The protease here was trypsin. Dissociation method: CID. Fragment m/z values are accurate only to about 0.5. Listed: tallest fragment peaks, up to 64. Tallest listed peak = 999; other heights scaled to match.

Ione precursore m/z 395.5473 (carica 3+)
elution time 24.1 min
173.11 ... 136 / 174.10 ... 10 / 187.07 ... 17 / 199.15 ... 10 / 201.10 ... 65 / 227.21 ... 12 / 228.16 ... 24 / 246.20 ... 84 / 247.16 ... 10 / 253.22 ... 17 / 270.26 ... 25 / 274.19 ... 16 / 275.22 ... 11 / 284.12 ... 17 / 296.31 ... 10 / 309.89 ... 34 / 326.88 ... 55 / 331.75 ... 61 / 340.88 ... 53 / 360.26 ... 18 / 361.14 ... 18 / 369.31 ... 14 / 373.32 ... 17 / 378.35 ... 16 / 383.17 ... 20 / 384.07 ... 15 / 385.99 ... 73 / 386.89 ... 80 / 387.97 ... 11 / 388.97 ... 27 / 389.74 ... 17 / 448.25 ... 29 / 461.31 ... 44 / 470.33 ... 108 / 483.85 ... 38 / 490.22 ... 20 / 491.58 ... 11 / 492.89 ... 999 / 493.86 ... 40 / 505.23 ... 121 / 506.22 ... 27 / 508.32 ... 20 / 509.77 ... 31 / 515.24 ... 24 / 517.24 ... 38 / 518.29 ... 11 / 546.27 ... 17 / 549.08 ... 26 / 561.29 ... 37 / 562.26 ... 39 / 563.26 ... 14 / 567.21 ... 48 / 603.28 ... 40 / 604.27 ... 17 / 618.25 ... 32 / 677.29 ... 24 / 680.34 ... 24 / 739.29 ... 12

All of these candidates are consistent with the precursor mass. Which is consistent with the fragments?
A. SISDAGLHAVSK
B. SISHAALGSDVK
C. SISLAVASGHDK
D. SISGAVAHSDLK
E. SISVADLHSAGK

Result: B, SISHAALGSDVK.

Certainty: 99%
Annotated peaks:
246.20	y2
448.25	y4
505.23	y5
618.25	y6
309.89	y6²⁺
492.89	y10²⁺
201.10	b2
567.21	b6
680.34	b7
470.33	b10²⁺
228.16	y2-H2O
173.11	a2
506.22	y5 iso1